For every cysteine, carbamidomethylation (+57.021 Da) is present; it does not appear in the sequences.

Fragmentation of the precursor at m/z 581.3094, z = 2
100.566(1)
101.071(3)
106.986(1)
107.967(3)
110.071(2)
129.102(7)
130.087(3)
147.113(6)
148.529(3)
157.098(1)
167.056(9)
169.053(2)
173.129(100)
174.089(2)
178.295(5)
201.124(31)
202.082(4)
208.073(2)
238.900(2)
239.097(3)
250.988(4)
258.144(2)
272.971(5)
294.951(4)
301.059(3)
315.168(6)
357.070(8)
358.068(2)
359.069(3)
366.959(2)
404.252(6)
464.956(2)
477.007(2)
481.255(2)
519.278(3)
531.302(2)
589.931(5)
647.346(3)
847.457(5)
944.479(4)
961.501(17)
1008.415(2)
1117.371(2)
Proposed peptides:
  TVNSLQDKEK (99%)
Modified residues: none; Precursor neutral mass: 1160.604 Da; Residues the ladder does not order: T1-V2, S4-L5, K8-E9
Assignments:
m/z 147.11: y1
m/z 404.25: y3
m/z 519.28: y4
m/z 647.35: y5
m/z 847.46: y7
m/z 961.50: y8
m/z 481.26: y8++
m/z 201.12: b2
m/z 315.17: b3
m/z 129.10: y1-H2O
m/z 130.09: y1-NH3
m/z 258.14: y2-H2O
m/z 944.48: y8-NH3
m/z 173.13: a2
m/z 174.09: int NS-CO
m/z 202.08: int NS
m/z 101.07: immonium Q

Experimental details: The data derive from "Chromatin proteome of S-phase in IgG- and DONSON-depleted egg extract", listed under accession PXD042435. Biological source: Xenopus laevis. Sample conditions: material: egg extract replicating chromatin; fraction: band 06. The digest was prepared with trypsin. Instrument = Orbitrap Fusion Lumos.